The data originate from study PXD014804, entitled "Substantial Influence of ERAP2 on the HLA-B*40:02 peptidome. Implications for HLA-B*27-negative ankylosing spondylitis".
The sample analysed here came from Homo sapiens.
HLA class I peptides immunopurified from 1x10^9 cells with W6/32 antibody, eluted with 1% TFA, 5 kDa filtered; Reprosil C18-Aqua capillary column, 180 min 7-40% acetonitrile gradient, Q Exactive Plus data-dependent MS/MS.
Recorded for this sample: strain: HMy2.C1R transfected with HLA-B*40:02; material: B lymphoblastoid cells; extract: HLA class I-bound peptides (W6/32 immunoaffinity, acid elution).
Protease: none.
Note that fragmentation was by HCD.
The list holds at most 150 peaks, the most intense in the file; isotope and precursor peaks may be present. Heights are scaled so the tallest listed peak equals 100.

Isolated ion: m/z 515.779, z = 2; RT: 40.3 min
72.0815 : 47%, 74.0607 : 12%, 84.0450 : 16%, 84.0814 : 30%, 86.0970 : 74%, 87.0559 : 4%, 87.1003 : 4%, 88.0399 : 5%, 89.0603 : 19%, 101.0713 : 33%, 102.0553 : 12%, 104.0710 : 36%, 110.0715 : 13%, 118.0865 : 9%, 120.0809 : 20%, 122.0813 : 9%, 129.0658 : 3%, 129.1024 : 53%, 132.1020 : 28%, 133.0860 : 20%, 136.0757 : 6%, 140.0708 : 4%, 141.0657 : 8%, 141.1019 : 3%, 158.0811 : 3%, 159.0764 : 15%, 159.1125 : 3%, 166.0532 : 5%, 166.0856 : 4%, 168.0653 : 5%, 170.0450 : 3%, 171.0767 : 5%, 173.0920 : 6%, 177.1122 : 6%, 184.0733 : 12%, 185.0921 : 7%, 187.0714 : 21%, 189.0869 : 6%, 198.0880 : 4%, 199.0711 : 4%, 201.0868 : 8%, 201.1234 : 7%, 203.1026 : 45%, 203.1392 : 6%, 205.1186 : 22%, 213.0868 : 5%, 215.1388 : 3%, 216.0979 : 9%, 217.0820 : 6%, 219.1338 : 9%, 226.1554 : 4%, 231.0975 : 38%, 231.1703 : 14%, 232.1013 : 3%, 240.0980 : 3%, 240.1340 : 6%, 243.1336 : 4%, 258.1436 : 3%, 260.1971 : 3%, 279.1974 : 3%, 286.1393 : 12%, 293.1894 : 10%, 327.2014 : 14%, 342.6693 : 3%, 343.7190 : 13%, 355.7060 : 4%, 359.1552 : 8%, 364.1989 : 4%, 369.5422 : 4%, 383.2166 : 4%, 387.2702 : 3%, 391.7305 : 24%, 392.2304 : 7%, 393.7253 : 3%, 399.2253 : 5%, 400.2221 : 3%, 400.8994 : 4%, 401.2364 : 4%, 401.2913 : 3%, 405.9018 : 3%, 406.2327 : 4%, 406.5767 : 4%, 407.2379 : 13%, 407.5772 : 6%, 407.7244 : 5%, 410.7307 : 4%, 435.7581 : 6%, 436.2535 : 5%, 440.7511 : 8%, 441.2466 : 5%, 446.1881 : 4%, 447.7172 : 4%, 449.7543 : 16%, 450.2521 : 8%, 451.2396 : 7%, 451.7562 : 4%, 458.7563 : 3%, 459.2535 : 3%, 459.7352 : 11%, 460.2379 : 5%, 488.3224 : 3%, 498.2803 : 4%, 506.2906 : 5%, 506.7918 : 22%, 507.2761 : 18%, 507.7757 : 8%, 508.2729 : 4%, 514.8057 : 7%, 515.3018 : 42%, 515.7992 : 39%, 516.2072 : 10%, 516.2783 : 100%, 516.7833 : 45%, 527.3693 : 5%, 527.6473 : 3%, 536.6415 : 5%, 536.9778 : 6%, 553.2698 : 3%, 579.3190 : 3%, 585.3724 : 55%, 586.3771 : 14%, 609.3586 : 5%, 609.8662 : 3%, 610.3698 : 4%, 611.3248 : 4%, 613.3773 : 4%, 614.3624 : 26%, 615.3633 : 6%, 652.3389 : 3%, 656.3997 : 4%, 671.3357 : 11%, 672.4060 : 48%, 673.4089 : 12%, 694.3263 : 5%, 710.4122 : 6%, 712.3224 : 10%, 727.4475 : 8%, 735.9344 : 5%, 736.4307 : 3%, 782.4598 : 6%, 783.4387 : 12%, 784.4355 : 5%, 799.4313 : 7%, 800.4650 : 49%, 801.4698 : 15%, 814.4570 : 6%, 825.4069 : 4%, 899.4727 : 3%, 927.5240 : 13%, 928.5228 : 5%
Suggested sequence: TEQSPTRVL
Confidence: 0.99
PTMs: none
Molecular formula: C43H75N13O16
Matched intensity: 35%
Taxon: Homo sapiens
Precursor neutral mass: 1029.543 Da
Stretches of unproven order: T1-E2
Identified fragments: 86.10 -> Imm-L/I, 585.37 -> y5, 800.47 -> y7, 672.41 -> y6, 72.08 -> Imm-V, 203.10 -> a2, 231.10 -> b2, 101.07 -> Imm-Q, 132.10 -> y1, 391.73 -> y7-18^2+, 84.05 -> Imm-E-18, 801.47 -> y7 isotope, 231.17 -> y2, 586.38 -> y5 isotope, 783.44 -> y7-17, 286.14 -> SPT internal, 673.41 -> y6 isotope, 102.06 -> Imm-E, 74.06 -> a1, 293.19 -> y5^2+, 359.16 -> b3, 392.23 -> y7-18^2+ isotope, 784.44 -> y7-17 isotope, 213.09 -> b2-18, 446.19 -> b4, 87.10 -> Imm-L/I isotope, 387.27 -> y3, 232.10 -> b2 isotope, 488.32 -> y4